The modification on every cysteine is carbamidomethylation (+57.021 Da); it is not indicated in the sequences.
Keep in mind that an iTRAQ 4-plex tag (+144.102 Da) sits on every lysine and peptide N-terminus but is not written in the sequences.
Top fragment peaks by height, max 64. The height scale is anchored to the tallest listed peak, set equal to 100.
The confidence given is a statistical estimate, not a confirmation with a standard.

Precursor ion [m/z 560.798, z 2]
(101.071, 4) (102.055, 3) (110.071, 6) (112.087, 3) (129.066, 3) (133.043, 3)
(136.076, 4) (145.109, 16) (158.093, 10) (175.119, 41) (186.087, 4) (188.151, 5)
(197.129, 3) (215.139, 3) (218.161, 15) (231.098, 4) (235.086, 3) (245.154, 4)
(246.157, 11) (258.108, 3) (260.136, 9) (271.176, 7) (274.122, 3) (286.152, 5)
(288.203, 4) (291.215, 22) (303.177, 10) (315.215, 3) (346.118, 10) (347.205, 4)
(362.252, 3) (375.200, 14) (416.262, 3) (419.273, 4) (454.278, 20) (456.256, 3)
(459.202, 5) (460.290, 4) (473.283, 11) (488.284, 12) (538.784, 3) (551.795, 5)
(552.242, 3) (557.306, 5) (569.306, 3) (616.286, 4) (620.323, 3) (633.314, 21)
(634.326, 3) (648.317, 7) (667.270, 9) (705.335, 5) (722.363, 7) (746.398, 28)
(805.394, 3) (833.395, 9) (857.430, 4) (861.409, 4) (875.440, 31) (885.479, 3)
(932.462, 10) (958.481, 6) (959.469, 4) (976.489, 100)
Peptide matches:
1. TELCGQIR, probability 0.99
Calculated monoisotopic mass: 1119.5828 Da | Intensity explained: 53% | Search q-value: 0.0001 | Protein: Tripartite motif-containing protein 42 (Trim42, Q9D2H5) | Location: 650-657 | Taxon: Mus musculus
Peak annotations:
ion	m/z
y1	175.119
y2	288.203
y3	416.262
y4	473.283
y5	633.314
y6	746.398
y7	875.440
b1	246.157
b2	375.200
b3	488.284
b4	648.317
b5	705.335
b6	833.395
y1-17	158.093
y2-17	271.176
y4-17	456.256
y5-17	616.286
y7-18	857.430
a1	218.161
a2	347.205
a3	460.290
a4	620.323
a6	805.394
prec-18(2+)	551.795
int GQ	186.087
int LC	274.122
int CGQ	346.118
int LCGQ	459.202
immonium Q	101.071
immonium E	102.055
immonium R-17	112.087
immonium C(cam)	133.043
tag ion	145.109

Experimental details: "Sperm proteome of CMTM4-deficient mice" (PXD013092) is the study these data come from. Taxon: Mus musculus. Sample details: material: sperm; itraq mix: Cmtm4 knockout and wild type. The proteins were cleaved with trypsin. The data come from Q Exactive.